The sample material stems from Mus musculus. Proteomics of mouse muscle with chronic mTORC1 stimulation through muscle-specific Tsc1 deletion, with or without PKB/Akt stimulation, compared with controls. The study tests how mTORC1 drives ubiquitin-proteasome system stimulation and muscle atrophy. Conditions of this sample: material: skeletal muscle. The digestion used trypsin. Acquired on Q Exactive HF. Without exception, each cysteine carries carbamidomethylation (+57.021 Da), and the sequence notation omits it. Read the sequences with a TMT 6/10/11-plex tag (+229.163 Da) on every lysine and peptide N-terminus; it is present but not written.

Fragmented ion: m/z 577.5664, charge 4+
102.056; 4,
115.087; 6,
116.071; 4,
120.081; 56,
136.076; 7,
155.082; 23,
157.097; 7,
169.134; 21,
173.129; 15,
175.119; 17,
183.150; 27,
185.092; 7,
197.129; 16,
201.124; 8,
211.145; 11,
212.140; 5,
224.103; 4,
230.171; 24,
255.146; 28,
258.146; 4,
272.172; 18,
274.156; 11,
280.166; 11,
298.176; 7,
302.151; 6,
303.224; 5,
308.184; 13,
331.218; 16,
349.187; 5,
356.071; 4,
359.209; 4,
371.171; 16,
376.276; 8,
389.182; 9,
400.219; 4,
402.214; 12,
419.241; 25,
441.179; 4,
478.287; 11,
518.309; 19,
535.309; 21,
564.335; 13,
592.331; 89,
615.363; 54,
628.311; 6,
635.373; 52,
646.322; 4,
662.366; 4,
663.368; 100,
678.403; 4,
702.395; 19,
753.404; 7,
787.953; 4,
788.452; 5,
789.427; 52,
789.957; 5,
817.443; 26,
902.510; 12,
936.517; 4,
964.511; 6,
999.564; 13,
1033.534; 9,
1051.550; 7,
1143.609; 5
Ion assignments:
y1 +R	175.119
y2 +P	272.172
y3 +F	419.241
y4 +V	518.309
y5 +P	615.363
y5(2+)	308.184
y6 +S	702.395
y7 +S	789.427
y8 +L	902.510
y9 +P	999.564
y11 +GS	1143.609
b1 +T	331.218
b2 +F	478.287
b3 +G	535.309
b4 +G	592.331
b5 +A	663.368
b7 +PG	817.443
b8 +F	964.511
b9 +S	1051.550
y2-NH3	255.146
y3-NH3	402.214
b9-H2O	1033.534
a1	303.224
a4	564.335
a5	635.373
a8	936.517
int. PG	155.082
int. SP-CO	157.097
int. PV-CO	169.134
int. SL-CO	173.129
int. PL-CO	183.150
int. SP	185.092
int. PV	197.129
int. SL	201.124
int. PL	211.145
int. SLG	258.146
int. SPL-H2O	280.166
int. SPL	298.176
int. PGF	302.151
int. PGFS	389.182
immonium F	120.081
tag ion	230.171
Best candidate: TFGGAPGFSLGSPLSSPVFPR (confidence 99%)
Modifications: only the fixed ones | Elemental formula: C105[13C]4H164N25[15N]O29 | Error: +4.5 ppm | Cleavages seen: 18 of 20 | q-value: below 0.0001 | Protein match: Desmin (Des, P31001) | Protein positions: 17-37 | Neutral mass: 2306.236 Da | Residues the ladder does not order: P6-G7, G11-S12